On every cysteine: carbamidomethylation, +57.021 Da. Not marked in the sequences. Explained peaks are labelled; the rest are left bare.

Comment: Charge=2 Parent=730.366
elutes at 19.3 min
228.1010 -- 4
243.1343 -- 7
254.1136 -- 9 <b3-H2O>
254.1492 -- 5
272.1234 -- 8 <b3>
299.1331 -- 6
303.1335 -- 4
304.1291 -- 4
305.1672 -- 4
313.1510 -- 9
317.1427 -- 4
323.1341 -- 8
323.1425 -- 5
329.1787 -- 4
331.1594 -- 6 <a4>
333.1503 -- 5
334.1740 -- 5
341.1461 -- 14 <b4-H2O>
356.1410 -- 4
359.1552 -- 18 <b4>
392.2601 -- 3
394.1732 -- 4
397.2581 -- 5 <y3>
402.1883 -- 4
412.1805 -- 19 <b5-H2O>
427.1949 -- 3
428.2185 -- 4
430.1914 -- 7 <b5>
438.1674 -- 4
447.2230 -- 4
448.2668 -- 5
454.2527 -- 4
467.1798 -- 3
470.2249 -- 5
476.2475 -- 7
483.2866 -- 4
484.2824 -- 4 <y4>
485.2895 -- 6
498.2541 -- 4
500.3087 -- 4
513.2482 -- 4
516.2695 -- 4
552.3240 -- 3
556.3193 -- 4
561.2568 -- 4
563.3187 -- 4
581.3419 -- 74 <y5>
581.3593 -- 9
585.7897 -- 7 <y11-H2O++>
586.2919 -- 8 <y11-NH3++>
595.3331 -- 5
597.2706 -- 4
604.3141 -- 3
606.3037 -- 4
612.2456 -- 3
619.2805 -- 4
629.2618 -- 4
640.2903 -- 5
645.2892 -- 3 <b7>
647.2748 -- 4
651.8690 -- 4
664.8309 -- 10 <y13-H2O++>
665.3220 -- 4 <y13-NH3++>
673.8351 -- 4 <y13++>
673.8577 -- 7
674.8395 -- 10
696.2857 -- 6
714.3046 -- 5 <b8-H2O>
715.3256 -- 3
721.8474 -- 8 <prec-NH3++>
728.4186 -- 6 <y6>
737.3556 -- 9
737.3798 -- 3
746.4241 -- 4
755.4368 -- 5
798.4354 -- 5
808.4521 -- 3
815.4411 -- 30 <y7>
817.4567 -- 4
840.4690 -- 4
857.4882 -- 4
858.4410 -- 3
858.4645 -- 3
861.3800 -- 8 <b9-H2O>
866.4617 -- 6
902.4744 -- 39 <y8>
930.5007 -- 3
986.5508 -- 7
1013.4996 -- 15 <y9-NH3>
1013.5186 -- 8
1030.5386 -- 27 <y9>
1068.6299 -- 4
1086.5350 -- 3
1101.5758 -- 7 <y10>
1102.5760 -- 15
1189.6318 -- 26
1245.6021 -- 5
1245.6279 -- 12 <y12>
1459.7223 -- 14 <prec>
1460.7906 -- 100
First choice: (ac)-ATGSAQSSFPSHLK
How sure: 99%
Competing matches: n/a
Modified residues: acetylation on the N-terminus | Formula: C63H98N18O22 | Calculated monoisotopic mass: 1458.7103 Da | Intensity explained: 44% | From protein: Trinucleotide repeat-containing gene 6C protein (Tnrc6c, Q3UHC0) | Species: Mus musculus | Neutral mass: 1458.717 Da

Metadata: Sample source (organism): Mus musculus. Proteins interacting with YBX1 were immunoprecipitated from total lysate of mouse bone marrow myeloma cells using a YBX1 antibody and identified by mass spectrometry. Conditions of this sample: material: bone marrow myeloma cells; treatment: immunoprecipitation with anti-YBX1 antibody; extract: YBX1 immunoprecipitate, in-gel trypsin digest. Protease for the digest: trypsin. Instrument: Q Exactive HF (fragmentation by CID).